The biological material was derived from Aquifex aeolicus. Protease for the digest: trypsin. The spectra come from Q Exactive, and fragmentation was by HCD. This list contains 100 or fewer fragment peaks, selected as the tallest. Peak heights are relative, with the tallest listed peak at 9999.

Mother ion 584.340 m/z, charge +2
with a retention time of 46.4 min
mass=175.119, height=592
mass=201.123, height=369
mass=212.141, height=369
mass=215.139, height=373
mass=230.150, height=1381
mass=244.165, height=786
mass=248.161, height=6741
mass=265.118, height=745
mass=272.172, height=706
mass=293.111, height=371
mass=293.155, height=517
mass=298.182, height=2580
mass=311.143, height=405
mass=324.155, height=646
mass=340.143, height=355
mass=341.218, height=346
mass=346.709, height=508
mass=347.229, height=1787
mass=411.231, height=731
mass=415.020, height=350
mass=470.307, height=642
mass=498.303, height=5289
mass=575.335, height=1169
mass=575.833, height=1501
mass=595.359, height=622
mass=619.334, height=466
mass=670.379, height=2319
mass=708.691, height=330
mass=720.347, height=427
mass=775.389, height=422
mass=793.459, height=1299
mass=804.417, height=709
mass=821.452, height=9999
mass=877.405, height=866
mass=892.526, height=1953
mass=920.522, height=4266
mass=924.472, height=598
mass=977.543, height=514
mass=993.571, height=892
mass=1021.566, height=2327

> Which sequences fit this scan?
REVLPPEVTK [almost certain, 99%]

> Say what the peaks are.
821.452 b7
248.161 y2
498.303 b4
920.522 b8
298.182 b5^2
1021.566 b9
670.379 y6
892.526 a8
347.229 y3
575.833 parent-17^2
230.150 y2-18
793.459 a7
575.335 parent-18^2
993.571 y9-18
411.231 b7^2
804.417 b7-17
324.155 int PPE
470.307 a4
595.359 b5
346.709 b6^2
201.123 int VT

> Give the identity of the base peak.
m/z 821.452 is due to b7, that is, the first 7 residues (REVLPPE), charge 1+.

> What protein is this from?
Transketolase (tkt, O67642), residues 622 to 631.

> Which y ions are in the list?
y2, y3 and y6.

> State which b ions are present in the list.
b4, b5, b6, b7, b8 and b9.